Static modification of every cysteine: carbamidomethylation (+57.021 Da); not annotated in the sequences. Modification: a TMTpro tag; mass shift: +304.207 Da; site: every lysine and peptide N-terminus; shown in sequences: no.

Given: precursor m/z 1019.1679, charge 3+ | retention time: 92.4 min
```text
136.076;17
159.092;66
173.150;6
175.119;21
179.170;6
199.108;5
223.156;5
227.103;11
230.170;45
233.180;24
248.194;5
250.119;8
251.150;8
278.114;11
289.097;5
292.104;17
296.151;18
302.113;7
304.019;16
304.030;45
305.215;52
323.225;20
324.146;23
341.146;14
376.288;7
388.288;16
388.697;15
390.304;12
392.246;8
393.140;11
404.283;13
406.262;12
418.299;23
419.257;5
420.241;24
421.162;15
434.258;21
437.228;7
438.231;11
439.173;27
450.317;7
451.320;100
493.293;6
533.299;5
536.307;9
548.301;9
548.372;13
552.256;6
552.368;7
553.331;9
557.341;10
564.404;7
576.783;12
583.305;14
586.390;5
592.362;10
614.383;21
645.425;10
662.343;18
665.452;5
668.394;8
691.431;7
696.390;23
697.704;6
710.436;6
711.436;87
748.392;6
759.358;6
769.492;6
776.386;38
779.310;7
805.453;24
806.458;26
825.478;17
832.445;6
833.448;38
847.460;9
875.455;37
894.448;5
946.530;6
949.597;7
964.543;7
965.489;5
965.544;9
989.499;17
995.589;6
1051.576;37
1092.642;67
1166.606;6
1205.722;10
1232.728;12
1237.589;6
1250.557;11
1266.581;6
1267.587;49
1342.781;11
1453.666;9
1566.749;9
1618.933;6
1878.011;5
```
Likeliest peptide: ENNNVNYDWIHWDPENPYK
Posterior probability: 99%
Lower-ranked matches: none close
Mods: only the fixed ones | Explained intensity: 44% | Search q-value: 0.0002 | From protein: 1,4-alpha-glucan branching enzyme (Gbe1, A0A0G2JTB2) | Taxon: Rattus norvegicus | Order not fixed by the main ion series: Y7-D8, H11-W12, P14-E15
Annotated peaks: [(136.076, "Imm-Y"), (159.092, "Imm-W"), (305.215, "cleaved tag"), (341.146, "int PEN"), (393.140, "int NYD"), (406.262, "a(1)"), (434.258, "b(1)"), (437.228, "int WIH"), (439.173, "int HWD"), (451.320, "y(1)"), (548.301, "b(2)"), (552.256, "int DWIH"), (614.383, "y(2)"), (662.343, "b(3)"), (711.436, "y(3)"), (748.392, "a(4)"), (759.358, "b(4)-NH3"), (776.386, "b(4)"), (825.478, "y(4)"), (847.460, "a(5)"), (875.455, "b(5)"), (989.499, "b(6)"), (1051.576, "y(6)"), (1166.606, "y(7)"), (1250.557, "b(8)-NH3"), (1267.587, "b(8)"), (1453.666, "b(9)"), (1566.749, "b(10)")]

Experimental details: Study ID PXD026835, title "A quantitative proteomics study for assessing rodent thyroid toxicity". In terms of species, the sample is from Rattus norvegicus. Recorded for this sample: strain: Wistar (RjHan:WI), male; material: liver; fraction: 1. Digestion enzyme: trypsin. Measured on Q Exactive HF (HCD).